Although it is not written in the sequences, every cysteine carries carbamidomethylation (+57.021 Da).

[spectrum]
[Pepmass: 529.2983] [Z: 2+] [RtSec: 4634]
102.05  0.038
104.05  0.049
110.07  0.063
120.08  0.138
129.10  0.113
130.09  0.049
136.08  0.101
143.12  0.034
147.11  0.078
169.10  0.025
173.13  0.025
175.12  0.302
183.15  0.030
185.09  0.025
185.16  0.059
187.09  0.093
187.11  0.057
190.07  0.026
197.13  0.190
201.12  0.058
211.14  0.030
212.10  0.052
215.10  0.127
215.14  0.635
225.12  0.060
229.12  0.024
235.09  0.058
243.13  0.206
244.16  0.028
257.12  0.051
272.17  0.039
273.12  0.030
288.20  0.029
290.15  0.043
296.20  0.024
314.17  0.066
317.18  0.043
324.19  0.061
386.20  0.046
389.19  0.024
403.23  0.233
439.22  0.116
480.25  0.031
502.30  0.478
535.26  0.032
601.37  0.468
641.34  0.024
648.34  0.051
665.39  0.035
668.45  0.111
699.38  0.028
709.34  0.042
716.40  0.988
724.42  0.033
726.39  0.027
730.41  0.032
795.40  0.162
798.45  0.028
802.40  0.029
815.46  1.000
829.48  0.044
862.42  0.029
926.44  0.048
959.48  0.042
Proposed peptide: EIVDVVLDR (confident, 99%)
Modifications: none
Molecular formula: C46H80N12O16
Share of listed intensity explained: 69%
Cleavages seen: 7 of 8
Residues the ladder does not order: E1-I2
Peak labels:
- a1, 102.05
- y1, 175.12
- int(VD-CO), 187.11
- int(LD-CO), 201.12
- int(VD), 215.10
- a2, 215.14
- b2-H2O, 225.12
- int(LD), 229.12
- b2, 243.13
- y2-NH3, 273.12
- y2, 290.15
- int(VDV), 314.17
- b3-H2O, 324.19
- y3-NH3, 386.20
- y3, 403.23
- b4-H2O, 439.22
- y4, 502.30
- y5, 601.37
- y6, 716.40
- y7, 815.46

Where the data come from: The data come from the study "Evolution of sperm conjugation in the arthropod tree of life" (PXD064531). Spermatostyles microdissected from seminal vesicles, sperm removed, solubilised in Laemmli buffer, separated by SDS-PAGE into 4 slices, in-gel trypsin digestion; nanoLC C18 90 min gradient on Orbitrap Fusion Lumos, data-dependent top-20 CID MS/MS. The sample: organism: Cuerna striata; material: spermatostyles (pooled from several males); extract: SDS-PAGE gel slice, in-gel tryptic digest; fraction: gel slice 3. The peptides result from digestion with trypsin. Acquisition was done on Orbitrap Fusion Lumos.